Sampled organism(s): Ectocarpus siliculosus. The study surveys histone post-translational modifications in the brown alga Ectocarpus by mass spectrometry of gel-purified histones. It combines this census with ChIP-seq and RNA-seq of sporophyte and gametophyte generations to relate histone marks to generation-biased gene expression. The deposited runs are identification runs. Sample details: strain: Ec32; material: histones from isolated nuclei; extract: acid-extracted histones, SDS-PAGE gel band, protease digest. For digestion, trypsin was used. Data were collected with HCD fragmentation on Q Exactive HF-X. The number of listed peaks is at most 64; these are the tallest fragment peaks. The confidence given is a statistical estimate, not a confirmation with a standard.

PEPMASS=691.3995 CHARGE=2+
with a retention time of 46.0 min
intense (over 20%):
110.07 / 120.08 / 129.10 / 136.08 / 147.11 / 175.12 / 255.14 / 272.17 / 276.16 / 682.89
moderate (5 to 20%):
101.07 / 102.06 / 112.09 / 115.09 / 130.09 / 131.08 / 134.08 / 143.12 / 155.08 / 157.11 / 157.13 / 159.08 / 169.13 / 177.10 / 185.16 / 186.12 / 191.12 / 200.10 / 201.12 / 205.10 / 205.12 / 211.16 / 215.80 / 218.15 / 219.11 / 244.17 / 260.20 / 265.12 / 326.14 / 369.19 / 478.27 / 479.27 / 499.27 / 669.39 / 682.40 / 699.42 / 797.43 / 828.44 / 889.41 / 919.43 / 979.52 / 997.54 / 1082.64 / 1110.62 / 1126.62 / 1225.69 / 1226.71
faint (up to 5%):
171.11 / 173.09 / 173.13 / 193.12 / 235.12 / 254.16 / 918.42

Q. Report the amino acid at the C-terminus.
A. Arginine, written R.

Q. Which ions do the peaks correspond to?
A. 682.89: p-17^2; 255.14: y2-17; 175.12: y1; 272.17: y2; 1110.62: b10; 157.11: y1-18; 682.40: p-18^2; 1225.69: y11; 102.06: imm. E; 699.42: y6; 997.54: b9; 1082.64: a10; 112.09: imm. R-17; 1126.62: y10; 797.43: b7; 499.27: b9^2; 979.52: b9-18; 254.16: y2-18

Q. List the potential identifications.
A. RVNALENVTIPR (high)